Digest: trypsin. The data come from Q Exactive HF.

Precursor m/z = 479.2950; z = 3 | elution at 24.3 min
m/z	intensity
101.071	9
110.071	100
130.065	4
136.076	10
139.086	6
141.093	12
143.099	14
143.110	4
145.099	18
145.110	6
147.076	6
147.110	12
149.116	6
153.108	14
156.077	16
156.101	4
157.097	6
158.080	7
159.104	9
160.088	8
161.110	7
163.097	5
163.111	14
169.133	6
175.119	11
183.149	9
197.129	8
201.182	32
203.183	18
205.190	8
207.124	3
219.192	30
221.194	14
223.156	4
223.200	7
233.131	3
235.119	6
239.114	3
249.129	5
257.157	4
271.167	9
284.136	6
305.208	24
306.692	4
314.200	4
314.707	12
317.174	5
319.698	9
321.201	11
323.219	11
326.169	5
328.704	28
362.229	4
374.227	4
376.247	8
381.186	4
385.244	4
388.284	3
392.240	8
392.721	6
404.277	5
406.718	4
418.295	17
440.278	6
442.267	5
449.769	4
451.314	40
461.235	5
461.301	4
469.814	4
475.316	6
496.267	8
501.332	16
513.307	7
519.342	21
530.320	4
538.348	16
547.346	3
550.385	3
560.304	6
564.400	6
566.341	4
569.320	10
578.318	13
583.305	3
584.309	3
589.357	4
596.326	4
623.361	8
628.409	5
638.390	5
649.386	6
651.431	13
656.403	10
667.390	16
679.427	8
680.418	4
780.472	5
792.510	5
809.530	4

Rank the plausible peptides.
#1 (+304.21)-ITHIESK(+304.21) (prob. 0.98)

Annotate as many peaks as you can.
110.071 → imm(H)
451.314 → y1
328.704 → b3²⁺
519.342 → b2
418.295 → b1
667.390 → y3
538.348 → y2
501.332 → b2-H2O
656.403 → b3
319.698 → b3-H2O²⁺
649.386 → y3-H2O
780.472 → y4
638.390 → b3-H2O
628.409 → a3
385.244 → b4²⁺
449.769 → b5²⁺

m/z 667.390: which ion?
Peak at m/z 667.390, assigned y3: the last 3 residues (ESK), charge 1+.

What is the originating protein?
Dolichyl-diphosphooligosaccharide--protein glycosyltransferase subunit 2 (C7M84_014726, A0A3R7QH39), residues 468 to 474.

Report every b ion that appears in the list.
b1, b2, b3, b4 and b5.

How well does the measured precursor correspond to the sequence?
theoretical_mz=479.2958; error=-1.7 ppm.